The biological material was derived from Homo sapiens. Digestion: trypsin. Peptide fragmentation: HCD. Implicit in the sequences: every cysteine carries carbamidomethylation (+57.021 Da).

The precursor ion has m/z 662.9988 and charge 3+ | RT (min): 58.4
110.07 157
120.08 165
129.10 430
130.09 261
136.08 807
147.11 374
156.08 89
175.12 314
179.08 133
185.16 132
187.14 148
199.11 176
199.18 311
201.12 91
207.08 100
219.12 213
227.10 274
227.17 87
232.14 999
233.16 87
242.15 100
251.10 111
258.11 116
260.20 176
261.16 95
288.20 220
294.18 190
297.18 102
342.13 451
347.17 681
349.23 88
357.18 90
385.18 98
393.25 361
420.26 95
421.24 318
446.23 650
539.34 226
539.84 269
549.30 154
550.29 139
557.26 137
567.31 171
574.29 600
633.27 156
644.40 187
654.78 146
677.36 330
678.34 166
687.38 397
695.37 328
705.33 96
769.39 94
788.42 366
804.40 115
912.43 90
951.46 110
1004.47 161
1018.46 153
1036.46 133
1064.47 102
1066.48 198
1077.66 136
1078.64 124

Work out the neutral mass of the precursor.
The m/z less the proton mass (1.00728), all multiplied by 3, is 1985.975 Da.

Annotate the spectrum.
m/z 175.12: y1 +R
m/z 232.14: y2 +G
m/z 347.17: y3 +N[Deamidated]
m/z 446.23: y4 +V
m/z 574.29: y5 +Q
m/z 687.38: y6 +L
m/z 788.42: y7 +T
m/z 567.31: b5
m/z 695.37: b6 +Q
m/z 557.26: y5-NH3
m/z 420.26: b4-H2O
m/z 421.24: b4-NH3
m/z 549.30: b5-H2O
m/z 550.29: b5-NH3
m/z 677.36: b6-H2O
m/z 678.34: b6-NH3
m/z 199.11: int. PE-CO
m/z 227.10: int. PE
m/z 242.15: int. LQ
m/z 258.11: int. EQ
m/z 342.13: int. PED
m/z 357.18: int. VEQ
m/z 136.08: imm. Y

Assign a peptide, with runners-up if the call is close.
1. QPLVEQPEDYTLQVN[Deamidated]GR, near certain, 99%

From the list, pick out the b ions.
b5 and b6.

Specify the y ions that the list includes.
y1, y2, y3, y4, y5, y6 and y7.

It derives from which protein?
Phosphatidylinositol 4,5-bisphosphate 3-kinase catalytic subunit delta isoform (PIK3CD, O00329), residues 230 to 246.